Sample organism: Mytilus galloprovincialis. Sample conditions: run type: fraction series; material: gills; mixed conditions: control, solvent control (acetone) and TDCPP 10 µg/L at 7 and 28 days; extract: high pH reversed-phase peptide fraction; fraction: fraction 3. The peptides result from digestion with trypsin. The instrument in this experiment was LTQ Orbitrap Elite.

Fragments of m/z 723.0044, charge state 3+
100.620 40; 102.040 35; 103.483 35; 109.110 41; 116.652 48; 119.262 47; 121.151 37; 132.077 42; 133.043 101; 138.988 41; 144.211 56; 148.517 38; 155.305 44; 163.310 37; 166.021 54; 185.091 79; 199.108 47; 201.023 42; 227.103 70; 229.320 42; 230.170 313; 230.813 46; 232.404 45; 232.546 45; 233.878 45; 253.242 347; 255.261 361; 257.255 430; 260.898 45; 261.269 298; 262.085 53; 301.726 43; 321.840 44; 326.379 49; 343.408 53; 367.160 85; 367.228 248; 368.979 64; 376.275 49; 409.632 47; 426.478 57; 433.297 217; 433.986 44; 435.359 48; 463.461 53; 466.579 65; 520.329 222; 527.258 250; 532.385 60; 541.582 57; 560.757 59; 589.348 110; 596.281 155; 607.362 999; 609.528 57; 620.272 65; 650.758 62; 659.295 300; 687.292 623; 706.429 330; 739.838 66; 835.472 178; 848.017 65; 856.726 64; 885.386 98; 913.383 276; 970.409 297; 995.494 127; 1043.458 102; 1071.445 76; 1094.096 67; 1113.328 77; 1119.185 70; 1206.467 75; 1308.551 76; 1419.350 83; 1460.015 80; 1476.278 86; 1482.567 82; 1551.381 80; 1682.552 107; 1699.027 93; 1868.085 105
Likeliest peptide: (tmt)-HC(cam)C(cam)PEGTTC(cam)EVSSGK(tmt)
Certainty: 0.99
Alternatives: none close
Modifications: a TMT 6/10/11-plex tag on the N-terminus, carbamidomethylation on C2, carbamidomethylation on C3, carbamidomethylation on C9 and a TMT 6/10/11-plex tag on K15 | Monoisotopic mass: 2165.9910 Da | Precursor mass error: +0.2 ppm | Bond coverage: 13 of 14 | Source protein: Granulins domain-containing protein (MGAL_10B073416, A0A8B6EV71) | Location: 331-345 | Taxon: Mytilus galloprovincialis | Observed mass: 2165.991 Da | Order not fixed by the main ion series: P4-E5
Interpreted peaks: 133.04 [imm C(cam)], 199.11 [PE-CO internal], 227.10 [PE internal], 230.17 [tag ion], 262.09 [TC(cam) internal], 367.23 [b1+], 376.28 [y1+], 433.30 [y2+], 520.33 [y3+], 527.26 [b2+], 589.35 [y4-H2O+], 607.36 [y4+], 659.30 [a3+], 687.29 [b3+], 706.43 [y5+], 835.47 [y6+], 885.39 [a5+], 913.38 [b5+], 970.41 [b6+], 995.49 [y7+], 1043.46 [a7+], 1071.45 [b7+]